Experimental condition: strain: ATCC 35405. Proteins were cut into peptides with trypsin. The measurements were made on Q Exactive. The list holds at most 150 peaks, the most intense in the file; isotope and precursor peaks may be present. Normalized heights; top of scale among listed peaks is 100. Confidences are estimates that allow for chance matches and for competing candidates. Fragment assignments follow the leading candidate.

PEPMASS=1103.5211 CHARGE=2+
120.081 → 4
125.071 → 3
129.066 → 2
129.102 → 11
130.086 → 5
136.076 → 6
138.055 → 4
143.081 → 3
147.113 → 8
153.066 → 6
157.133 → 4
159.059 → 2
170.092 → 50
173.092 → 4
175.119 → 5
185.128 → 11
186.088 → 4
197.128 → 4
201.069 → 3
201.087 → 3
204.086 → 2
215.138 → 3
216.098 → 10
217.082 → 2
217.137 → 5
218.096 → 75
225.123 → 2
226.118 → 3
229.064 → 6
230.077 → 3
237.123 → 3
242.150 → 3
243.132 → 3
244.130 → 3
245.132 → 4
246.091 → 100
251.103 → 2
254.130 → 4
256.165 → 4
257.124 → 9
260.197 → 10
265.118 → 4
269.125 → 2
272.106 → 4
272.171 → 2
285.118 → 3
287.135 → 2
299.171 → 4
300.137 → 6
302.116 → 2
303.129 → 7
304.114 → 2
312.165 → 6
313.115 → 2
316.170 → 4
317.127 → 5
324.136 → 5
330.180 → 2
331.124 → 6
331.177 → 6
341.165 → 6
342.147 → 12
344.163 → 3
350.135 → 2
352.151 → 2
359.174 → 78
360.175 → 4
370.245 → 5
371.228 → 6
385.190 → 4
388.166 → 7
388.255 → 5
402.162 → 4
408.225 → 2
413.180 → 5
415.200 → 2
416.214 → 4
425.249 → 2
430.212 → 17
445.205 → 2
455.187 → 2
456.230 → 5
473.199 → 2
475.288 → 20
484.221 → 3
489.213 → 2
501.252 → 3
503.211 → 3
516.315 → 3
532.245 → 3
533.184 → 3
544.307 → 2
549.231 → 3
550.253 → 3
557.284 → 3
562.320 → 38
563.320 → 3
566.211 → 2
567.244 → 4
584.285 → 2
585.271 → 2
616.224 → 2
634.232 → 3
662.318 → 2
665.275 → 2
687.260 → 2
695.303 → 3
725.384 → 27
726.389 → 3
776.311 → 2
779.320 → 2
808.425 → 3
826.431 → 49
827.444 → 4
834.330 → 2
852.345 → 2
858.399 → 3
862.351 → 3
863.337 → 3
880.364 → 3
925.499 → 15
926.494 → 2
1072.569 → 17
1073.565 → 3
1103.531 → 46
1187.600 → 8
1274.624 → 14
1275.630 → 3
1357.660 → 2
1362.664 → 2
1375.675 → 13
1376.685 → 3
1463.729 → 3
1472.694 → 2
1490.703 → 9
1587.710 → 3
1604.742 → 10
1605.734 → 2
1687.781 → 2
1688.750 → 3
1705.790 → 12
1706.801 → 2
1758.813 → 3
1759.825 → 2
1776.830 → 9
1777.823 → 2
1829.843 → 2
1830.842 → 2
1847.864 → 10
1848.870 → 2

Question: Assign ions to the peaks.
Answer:
- 120.081: imm. F
- 129.102: y1-H2O+
- 130.086: y1-NH3+
- 136.076: imm. Y
- 143.081: AA internal
- 147.113: y1+
- 157.133: IA-CO internal
- 173.092: AT internal
- 185.128: IA internal
- 216.098: TN internal
- 217.082: DT internal
- 217.137: MI-CO internal
- 218.096: a2+
- 226.118: AAT-H2O internal
- 229.064: b2-NH3+
- 230.077: ND internal
- 237.123: TY-CO internal
- 242.150: QL internal
- 244.130: AAT internal
- 245.132: MI internal
- 246.091: b2+
- 251.103: YS internal
- 256.165: IAA internal
- 260.197: y2+
- 265.118: TY internal
- 269.125: ATN-H2O internal
- 285.118: SSQ-H2O internal
- 287.135: ATN internal
- 303.129: SSQ internal
- 304.114: DTS internal
- 313.115: TND-H2O internal
- 316.170: MIA internal
- 331.124: TND internal
- 331.177: a3+
- 341.165: b3-H2O+
- 342.147: b3-NH3+
- 350.135: SDF internal
- 352.151: TYS internal
- 359.174: b3+
- 360.175: b3+ 13C
- 370.245: y3-H2O+
- 371.228: y3-NH3+
- 388.255: y3+
- 402.162: ATND internal
- 416.214: SSQL internal
- 430.212: b4+
- 475.288: y4+
- 484.221: b5-NH3+
- 501.252: b5+
- 544.307: y5-H2O+
- 562.320: y5+
- 563.320: y5+ 13C
- 584.285: b6-H2O+
- 585.271: b6-NH3+
- 725.384: y6+
- 726.389: y6+ 13C
- 808.425: y7-H2O+
- 826.431: y7+
- 925.499: y8+
- 1072.569: y9+
- 1073.565: y9+ 13C
- 1187.600: y10+
- 1274.624: y11+
- 1275.630: y11+ 13C
- 1357.660: y12-H2O+
- 1375.675: y12+
- 1376.685: y12+ 13C
- 1472.694: y13-H2O+
- 1490.703: y13+
- 1587.710: y14-NH3+
- 1604.742: y14+
- 1605.734: y14+ 13C
- 1687.781: y15-H2O+
- 1688.750: y15-NH3+
- 1705.790: y15+
- 1706.801: y15+ 13C
- 1758.813: y16-H2O+
- 1759.825: y16-H2O+ 13C
- 1776.830: y16+
- 1777.823: y16+ 13C
- 1829.843: y17-H2O+
- 1830.842: y17-H2O+ 13C
- 1847.864: y17+
- 1848.870: y17+ 13C

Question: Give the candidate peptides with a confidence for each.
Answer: NMIAATNDTSDFVTYSSQLK, 0.99